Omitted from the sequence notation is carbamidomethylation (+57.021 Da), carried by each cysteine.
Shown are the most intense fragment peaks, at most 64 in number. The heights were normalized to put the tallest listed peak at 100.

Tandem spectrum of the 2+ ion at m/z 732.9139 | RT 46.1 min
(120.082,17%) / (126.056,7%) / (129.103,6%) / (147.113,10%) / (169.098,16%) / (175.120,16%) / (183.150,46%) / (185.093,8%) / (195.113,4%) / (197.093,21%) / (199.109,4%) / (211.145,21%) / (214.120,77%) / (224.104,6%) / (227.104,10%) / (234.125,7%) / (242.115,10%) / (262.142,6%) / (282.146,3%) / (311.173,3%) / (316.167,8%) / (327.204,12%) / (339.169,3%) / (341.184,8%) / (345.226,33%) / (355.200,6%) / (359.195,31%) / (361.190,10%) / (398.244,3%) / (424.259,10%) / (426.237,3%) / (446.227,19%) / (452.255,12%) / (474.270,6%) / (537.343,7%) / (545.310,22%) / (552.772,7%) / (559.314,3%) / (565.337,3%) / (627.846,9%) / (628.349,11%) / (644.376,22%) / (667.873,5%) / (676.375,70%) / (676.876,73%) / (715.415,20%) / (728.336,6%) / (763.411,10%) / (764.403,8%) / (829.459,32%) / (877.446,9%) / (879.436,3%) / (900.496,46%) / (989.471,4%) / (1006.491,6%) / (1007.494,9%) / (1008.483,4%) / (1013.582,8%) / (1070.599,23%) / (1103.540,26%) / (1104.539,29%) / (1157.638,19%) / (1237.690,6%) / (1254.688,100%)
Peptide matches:
#1 LPPSGLANAVAEGIR, secure
Calculated mass: 1463.8096 Da | Bonds covered: 13 of 14 | Source protein: Hepatitis A virus cellular receptor 2 (HAVCR2, Q8TDQ0) | Location: 245-259 | Taxon: Homo sapiens | Neutral mass: 1463.813 Da
Labelled peaks: 175.120 [y_1]; 183.150 [a_2]; 185.093 [internal PS]; 195.113 [internal PP]; 211.145 [b_2]; 224.104 [internal PSG-H2O]; 242.115 [internal PSG]; 282.146 [internal PPS]; 339.169 [internal PPSG]; 345.226 [y_3]; 355.200 [internal PSGL]; 424.259 [a_5]; 426.237 [internal PSGLA]; 452.255 [b_5]; 474.270 [y_4]; 537.343 [a_6]; 545.310 [y_5]; 565.337 [b_6]; 627.846 [y_13++]; 628.349 [y_13++ M+1]; 644.376 [y_6]; 676.375 [y_14++]; 676.876 [y_14++ M+1]; 715.415 [y_7]; 829.459 [y_8]; 900.496 [y_9]; 1013.582 [y_10]; 1070.599 [y_11]; 1157.638 [y_12]; 1254.688 [y_13]

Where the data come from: The analysed material came from Homo sapiens. Fragment ions were generated by HCD.